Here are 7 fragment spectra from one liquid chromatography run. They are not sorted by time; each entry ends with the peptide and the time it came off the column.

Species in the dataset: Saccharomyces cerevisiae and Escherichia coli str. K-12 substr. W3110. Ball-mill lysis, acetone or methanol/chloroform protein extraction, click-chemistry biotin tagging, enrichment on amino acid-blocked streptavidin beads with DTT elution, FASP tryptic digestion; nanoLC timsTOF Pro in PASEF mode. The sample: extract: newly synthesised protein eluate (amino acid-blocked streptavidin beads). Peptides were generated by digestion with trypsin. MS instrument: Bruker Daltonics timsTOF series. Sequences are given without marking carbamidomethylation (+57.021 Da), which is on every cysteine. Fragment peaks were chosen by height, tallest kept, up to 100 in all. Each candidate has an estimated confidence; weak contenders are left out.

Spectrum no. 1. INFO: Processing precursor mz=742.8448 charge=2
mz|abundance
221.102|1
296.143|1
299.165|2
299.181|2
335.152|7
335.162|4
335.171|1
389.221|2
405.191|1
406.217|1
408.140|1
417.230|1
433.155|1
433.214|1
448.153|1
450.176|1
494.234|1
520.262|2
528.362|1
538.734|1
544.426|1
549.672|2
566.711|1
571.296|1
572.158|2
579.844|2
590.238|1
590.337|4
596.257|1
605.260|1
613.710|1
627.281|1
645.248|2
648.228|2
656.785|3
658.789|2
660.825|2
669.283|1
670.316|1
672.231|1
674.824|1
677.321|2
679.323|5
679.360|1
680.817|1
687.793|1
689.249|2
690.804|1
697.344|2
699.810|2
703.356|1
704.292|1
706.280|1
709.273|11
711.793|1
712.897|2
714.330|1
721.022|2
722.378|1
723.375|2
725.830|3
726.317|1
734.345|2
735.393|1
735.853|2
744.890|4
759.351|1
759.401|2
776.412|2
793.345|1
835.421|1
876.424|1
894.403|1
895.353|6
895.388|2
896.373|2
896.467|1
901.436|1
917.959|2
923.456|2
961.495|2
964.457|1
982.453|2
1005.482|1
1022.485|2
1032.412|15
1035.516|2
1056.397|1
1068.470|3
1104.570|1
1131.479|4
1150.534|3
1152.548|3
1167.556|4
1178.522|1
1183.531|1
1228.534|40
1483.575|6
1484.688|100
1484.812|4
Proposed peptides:
1. GAKPVHWCVDCR: confident
Explained peaks: 335.152 [y2], 433.155 [y3-NH3], 450.176 [y3], 520.262 [PVHW internal], 590.337 [b6], 709.273 [y5], 714.330 [y11²⁺], 759.401 [b7-NH3], 776.412 [b7], 895.353 [y6], 1032.412 [y7], 1035.516 [b9], 1131.479 [y8], 1150.534 [b10], 1228.534 [y9], 1484.688 [p]
Elution time: 17.7 minutes

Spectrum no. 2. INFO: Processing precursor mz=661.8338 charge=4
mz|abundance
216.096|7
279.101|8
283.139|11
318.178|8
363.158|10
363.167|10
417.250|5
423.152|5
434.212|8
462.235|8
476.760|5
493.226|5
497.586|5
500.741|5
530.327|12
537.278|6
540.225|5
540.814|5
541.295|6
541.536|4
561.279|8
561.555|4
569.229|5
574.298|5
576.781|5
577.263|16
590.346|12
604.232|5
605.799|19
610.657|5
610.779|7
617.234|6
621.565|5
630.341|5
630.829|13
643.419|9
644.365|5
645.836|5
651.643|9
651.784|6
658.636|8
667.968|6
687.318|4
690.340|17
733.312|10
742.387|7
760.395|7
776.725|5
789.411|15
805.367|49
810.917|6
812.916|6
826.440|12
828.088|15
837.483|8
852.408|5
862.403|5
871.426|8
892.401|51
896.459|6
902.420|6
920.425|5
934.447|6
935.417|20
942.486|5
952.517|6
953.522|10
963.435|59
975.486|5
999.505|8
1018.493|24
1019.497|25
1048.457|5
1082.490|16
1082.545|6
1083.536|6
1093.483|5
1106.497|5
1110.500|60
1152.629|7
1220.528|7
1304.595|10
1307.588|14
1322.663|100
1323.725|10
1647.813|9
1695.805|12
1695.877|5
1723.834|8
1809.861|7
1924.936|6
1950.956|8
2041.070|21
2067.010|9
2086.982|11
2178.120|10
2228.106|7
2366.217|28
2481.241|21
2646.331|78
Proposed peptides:
1. YDSTHGRFDGTVEVKDGHLIVNGK: confident
Explained peaks: 279.101 [b2], 318.178 [y3], 417.250 [y4], 476.760 [y9²⁺], 530.327 [y5], 540.225 [b9²⁺], 540.814 [y10²⁺], 590.346 [y11²⁺], 604.232 [b5], 643.419 [y6], 667.968 [b18³⁺], 733.312 [b13²⁺], 760.395 [y21³⁺], 789.411 [y22³⁺], 837.483 [y8], 952.517 [y9], 2041.070 [y19], 2178.120 [y20], 2228.106 [b20], 2366.217 [y22], 2481.241 [y23]
Elution time: 24.0 minutes

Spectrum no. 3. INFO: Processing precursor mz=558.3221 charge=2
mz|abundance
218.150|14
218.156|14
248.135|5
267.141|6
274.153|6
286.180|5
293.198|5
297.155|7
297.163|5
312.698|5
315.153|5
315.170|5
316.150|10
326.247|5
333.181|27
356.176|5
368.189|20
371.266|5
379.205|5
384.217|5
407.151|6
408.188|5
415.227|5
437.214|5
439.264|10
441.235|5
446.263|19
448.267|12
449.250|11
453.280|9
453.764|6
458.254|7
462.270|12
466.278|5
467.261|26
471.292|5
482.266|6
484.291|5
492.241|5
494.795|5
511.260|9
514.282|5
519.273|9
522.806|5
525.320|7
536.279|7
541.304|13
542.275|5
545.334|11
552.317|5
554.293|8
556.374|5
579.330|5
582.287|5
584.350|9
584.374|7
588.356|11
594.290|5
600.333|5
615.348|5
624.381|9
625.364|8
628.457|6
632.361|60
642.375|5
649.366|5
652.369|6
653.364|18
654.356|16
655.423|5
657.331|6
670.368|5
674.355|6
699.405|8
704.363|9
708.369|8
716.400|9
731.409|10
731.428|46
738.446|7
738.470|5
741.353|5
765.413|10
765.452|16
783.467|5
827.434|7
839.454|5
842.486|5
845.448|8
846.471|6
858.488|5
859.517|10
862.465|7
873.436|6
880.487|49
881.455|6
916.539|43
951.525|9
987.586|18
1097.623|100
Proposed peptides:
1. QAGKVSVIDAK: confident
Explained peaks: 218.150 [y2], 315.170 [y3-H2O], 316.150 [y3-NH3], 333.181 [y3], 368.189 [b4-NH3], 441.235 [b9-NH3²⁺], 446.263 [y4], 466.278 [b5-H2O], 467.261 [b5-NH3], 484.291 [b5], 545.334 [y5], 554.293 [b6-NH3], 632.361 [y6], 652.369 [b7-H2O], 653.364 [b7-NH3], 731.428 [y7], 765.452 [b8-H2O], 783.467 [b8], 842.486 [y8-NH3], 859.517 [y8], 880.487 [b9-H2O], 916.539 [y9], 951.525 [b10-H2O], 987.586 [y10]
Elution time: 16.5 minutes

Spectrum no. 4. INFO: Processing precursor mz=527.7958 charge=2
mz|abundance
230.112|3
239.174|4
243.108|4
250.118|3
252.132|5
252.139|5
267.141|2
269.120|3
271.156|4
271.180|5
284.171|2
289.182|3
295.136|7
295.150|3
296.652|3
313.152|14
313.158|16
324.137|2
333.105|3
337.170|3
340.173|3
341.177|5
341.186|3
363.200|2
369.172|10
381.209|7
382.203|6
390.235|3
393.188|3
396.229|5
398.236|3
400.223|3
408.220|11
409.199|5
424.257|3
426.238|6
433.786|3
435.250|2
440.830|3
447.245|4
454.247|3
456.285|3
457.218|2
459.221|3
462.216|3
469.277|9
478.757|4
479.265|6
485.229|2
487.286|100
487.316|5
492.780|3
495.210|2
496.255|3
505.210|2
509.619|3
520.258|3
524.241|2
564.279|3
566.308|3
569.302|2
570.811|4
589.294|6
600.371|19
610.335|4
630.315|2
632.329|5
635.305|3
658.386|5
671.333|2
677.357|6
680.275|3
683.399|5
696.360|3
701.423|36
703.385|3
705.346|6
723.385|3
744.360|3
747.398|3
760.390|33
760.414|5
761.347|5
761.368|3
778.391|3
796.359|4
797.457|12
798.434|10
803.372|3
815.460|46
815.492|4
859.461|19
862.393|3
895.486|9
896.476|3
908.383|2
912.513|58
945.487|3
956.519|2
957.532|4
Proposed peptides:
1. AAPNTIPTAAK: confident
Explained peaks: 313.152 [PNT internal], 390.235 [y4], 469.277 [y5-H2O], 487.286 [y5], 600.371 [y6], 701.423 [y7], 797.457 [y8-H2O], 798.434 [y8-NH3], 815.460 [y8], 895.486 [y9-NH3], 912.513 [y9]
Elution time: 18.3 minutes

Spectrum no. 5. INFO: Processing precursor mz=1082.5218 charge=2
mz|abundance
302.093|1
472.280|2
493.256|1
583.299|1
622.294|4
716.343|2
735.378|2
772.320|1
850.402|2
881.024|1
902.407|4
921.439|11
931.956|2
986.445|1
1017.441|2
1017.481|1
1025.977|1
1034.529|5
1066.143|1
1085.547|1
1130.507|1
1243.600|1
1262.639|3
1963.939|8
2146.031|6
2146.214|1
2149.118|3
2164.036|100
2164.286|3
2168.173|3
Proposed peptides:
1. ISTGIEDGEDLIADLENGFR: confident
Explained peaks: 472.280 [b5], 493.256 [y4], 583.299 [b6-H2O], 622.294 [y5], 716.343 [b7], 735.378 [y6], 850.402 [y7], 902.407 [b9], 921.439 [y8], 931.956 [y17²⁺], 1017.441 [b10], 1017.481 [y9-NH3], 1025.977 [y19²⁺], 1034.529 [y9], 1130.507 [b11], 1243.600 [b12], 1262.639 [y11], 1963.939 [y18], 2164.036 [p]
Elution time: 53.7 minutes

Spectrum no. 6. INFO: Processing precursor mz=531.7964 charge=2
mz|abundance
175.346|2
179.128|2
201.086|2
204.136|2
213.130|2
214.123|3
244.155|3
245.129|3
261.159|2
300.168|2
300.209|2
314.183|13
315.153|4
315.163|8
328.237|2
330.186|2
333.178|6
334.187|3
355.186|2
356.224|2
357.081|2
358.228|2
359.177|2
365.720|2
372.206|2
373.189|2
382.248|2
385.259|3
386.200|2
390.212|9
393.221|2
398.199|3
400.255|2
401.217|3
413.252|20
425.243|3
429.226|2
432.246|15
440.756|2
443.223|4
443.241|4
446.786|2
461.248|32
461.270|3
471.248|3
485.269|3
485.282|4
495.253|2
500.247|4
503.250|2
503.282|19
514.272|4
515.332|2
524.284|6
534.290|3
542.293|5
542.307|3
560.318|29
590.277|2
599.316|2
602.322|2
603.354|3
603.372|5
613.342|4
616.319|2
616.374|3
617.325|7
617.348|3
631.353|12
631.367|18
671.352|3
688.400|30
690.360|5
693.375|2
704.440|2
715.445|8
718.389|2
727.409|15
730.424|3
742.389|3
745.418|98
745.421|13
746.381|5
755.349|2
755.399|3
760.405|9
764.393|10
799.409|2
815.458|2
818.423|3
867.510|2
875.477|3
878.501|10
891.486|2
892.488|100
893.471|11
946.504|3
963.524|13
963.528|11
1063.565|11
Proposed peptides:
1. VAFGGKAVEGK: confident
Explained peaks: 204.136 [y2], 300.168 [b3-H2O], 314.183 [GGKA internal], 315.163 [y3-H2O], 333.178 [y3], 365.720 [b8²⁺], 390.212 [FGGK internal], 432.246 [y4], 485.269 [y5-H2O], 503.282 [y5], 542.307 [b6-H2O], 560.318 [b6], 613.342 [b7-H2O], 631.353 [b7], 688.400 [y7], 727.409 [y8-H2O], 730.424 [b8], 745.421 [y8], 892.488 [y9], 946.504 [y10-NH3], 963.524 [y10]
Elution time: 16.9 minutes

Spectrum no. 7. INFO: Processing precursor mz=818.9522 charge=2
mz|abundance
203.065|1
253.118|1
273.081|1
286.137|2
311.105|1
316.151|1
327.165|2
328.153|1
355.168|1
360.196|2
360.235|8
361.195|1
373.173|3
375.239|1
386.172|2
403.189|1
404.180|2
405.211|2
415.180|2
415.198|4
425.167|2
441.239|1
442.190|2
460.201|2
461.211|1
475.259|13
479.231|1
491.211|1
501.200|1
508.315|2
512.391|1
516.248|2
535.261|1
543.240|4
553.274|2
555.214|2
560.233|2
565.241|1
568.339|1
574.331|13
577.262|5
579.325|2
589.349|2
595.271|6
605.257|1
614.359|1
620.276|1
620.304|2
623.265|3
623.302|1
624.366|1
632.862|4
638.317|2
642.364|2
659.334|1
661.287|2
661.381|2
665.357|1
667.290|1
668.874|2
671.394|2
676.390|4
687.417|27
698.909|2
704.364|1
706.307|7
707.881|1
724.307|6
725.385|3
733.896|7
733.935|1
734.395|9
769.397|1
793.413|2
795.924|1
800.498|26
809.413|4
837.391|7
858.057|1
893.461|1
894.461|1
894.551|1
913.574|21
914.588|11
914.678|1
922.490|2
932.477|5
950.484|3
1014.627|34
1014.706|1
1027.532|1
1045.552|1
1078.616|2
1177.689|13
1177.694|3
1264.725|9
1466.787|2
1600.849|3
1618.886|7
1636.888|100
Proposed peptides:
1. GLDSSYTLILVDGKR: confident
Explained peaks: 203.065 [DS internal], 286.137 [b3], 316.151 [LDS internal], 355.168 [b4-H2O], 360.235 [y3], 373.173 [b4], 442.190 [b5-H2O], 460.201 [b5], 475.259 [y4], 574.331 [y5], 589.349 [y10²⁺], 595.271 [a6], 605.257 [b6-H2O], 623.265 [b6], 632.862 [y11²⁺], 676.390 [y12²⁺], 687.417 [y6], 706.307 [b7-H2O], 724.307 [b7], 725.385 [y13-NH3²⁺], 733.896 [y13²⁺], 734.395 [y13²⁺ isotope], 800.498 [y7], 837.391 [b8], 913.574 [y8], 922.490 [a9], 932.477 [b9-H2O], 950.484 [b9], 1014.627 [y9], 1045.552 [b10-H2O], 1177.694 [y10], 1264.725 [y11], 1466.787 [y13], 1636.888 [p]
Elution time: 34.6 minutes